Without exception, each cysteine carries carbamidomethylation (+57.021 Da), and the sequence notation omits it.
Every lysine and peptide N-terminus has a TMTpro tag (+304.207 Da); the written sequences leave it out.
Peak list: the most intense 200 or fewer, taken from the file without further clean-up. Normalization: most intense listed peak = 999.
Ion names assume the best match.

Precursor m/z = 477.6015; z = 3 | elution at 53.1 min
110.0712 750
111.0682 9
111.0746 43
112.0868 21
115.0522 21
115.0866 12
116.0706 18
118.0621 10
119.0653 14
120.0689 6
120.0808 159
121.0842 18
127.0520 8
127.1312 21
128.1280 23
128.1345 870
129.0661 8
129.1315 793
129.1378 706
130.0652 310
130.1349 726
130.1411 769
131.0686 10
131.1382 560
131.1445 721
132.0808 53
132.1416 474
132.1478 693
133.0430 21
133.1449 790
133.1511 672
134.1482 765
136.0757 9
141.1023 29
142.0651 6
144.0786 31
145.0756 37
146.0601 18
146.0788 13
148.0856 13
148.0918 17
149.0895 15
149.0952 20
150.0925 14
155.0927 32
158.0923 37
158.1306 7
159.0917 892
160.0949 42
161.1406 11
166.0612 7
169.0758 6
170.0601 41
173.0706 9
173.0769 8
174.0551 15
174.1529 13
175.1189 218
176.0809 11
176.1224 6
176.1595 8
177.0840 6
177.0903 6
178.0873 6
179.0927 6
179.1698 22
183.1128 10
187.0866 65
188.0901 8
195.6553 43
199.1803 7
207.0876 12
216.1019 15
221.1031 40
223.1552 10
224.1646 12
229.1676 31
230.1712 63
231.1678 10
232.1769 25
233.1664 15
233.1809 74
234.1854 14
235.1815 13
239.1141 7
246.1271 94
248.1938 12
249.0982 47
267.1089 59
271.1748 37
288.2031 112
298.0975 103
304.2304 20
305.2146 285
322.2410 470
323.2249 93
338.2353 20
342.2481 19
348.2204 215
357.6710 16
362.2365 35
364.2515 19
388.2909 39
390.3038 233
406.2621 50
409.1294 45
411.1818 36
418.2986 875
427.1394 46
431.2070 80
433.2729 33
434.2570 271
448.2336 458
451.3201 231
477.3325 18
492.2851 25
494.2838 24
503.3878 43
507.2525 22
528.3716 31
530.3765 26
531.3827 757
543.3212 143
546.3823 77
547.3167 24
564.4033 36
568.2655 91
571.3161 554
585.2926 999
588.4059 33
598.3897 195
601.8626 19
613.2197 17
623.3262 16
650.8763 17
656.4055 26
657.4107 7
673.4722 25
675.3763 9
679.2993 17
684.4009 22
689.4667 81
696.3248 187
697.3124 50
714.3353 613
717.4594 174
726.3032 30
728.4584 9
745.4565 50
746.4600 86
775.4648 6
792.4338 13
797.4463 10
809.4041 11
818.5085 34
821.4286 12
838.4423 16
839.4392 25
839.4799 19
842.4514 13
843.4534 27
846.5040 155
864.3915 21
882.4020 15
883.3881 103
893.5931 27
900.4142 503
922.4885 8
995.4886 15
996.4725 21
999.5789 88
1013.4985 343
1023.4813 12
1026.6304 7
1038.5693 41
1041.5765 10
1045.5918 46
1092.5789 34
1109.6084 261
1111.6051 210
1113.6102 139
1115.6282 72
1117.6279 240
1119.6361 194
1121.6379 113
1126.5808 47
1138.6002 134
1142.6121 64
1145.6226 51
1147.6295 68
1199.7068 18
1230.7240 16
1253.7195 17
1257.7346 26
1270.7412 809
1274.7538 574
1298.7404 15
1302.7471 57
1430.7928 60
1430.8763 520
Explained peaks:
  110.0712 imm. H
  111.0746 imm. H M+1
  112.0868 imm. R-NH3
  127.1312 reporter
  128.1280 reporter
  128.1345 reporter
  129.1315 reporter
  129.1378 reporter
  130.1349 reporter
  130.1411 reporter
  131.1382 reporter
  131.1445 reporter
  132.1416 reporter
  132.1478 reporter
  133.0430 imm. C(cam)
  133.1449 reporter
  133.1511 reporter
  134.1482 reporter
  158.0923 y1-NH3
  159.0917 imm. W
  160.0949 imm. W M+1
  175.1189 y1
  176.1224 y1 M+1
  239.1141 int. EH-CO
  249.0982 int. EH-H2O
  267.1089 int. EH
  271.1748 y2-NH3
  288.2031 y2
  298.0975 int. HC
  305.2146 whole tag
  357.6710 y5++
  390.3038 a1
  409.1294 int. EHC-H2O
  411.1818 int. HCI
  418.2986 b1
  427.1394 int. EHC
  431.2070 y3-NH3
  448.2336 y3
  492.2851 b5++
  503.3878 a2
  507.2525 y7++
  531.3827 b2
  568.2655 y4-NH3
  585.2926 y4
  613.2197 int. WEHC
  689.4667 a3
  696.3248 y5-H2O
  697.3124 y5-NH3
  714.3353 y5
  717.4594 b3
  818.5085 a4
  846.5040 b4
  882.4020 y6-H2O
  883.3881 y6-NH3
  900.4142 y6
  995.4886 y7-H2O
  996.4725 y7-NH3
  1013.4985 y7
  1430.7928 parent
Call: ILWEHCIR
Certainty: confident, 99%
Molecular formula: C59[13C]7H104N16[15N]2O15S | Calculated mass: 1429.7825 Da | Error: +0.1 ppm | Cleavages seen: 7 of 7 | Cleavage: one end was not made by the enzyme | Stretches of unproven order: none

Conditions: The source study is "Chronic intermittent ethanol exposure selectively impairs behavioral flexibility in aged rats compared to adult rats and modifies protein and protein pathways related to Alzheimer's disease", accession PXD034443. Derived from Rattus norvegicus. Recorded for this sample: material: hippocampus; time: aged (70 weeks old at start); tmt mix: ethanol gavage and water gavage rats; fraction: 12. For digestion, trypsin was used. The instrument was Q Exactive HF.